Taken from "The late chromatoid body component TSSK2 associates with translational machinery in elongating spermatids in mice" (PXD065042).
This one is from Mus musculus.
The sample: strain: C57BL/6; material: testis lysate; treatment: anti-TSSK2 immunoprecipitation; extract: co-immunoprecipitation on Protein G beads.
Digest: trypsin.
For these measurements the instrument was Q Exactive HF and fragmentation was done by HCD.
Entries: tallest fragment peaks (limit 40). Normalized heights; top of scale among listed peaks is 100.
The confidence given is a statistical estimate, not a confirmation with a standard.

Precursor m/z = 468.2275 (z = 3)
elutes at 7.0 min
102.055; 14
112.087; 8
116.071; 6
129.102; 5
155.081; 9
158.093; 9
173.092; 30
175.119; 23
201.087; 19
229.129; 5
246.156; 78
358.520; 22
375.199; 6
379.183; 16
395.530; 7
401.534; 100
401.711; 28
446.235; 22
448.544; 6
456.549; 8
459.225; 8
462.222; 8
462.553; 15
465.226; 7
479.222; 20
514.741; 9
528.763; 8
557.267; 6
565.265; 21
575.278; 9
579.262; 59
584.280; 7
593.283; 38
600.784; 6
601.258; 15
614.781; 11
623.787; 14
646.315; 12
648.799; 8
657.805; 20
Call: (pyro)-QYALDTPGAAGEAR - 85%
Formula: C60H91N17O22 | Intensity explained: 27% | Bonds covered: 5 of 13 | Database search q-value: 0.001 | Source protein: Probable cysteine--tRNA ligase, mitochondrial (Cars2, Q8BYM8) | Protein positions: 484-497 | Protein's organism: Mus musculus | Measured neutral mass: 1401.661 Da
Peak annotations:
ion	m/z
y1 +R	175.119
y2 +A	246.156
y3 +E	375.199
y13^2	646.315
b4	459.225
y1-17	158.093
y2-17	229.129
y6-17	557.267
parent-18^3	462.222
parent-17^3	462.553
imm(E)	102.055
imm(R-17)	112.087